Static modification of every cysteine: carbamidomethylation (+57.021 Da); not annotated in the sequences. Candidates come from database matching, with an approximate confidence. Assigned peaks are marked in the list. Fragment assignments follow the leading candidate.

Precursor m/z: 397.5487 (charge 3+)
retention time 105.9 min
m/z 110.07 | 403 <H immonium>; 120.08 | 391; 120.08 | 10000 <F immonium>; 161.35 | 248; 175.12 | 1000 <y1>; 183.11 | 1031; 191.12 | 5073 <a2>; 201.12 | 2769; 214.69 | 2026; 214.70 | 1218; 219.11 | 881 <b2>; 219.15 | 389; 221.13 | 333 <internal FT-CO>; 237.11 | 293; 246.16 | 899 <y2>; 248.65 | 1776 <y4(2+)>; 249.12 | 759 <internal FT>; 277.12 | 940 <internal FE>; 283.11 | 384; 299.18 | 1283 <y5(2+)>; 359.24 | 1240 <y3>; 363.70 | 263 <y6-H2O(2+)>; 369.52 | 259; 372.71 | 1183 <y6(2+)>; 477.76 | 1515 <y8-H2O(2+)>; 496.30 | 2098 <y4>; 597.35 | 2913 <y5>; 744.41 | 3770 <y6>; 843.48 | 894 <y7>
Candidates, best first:
1. AFEVFTHLAR | near certain, 99%
Modified residues: none
Theoretical neutral mass: 1189.6244 Da
Mass error: -0.1 ppm
Intensity explained: 81%
Bonds covered: 8 of 9
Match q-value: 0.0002
Measured neutral mass: 1189.624 Da
Residues whose order the peaks leave open: A1-F2

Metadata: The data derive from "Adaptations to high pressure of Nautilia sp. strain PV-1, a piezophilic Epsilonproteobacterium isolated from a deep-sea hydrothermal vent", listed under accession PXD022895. Organism of origin: Nautilia sp. PV-1. Cleaved with trypsin. The spectra were recorded on Q Exactive HF.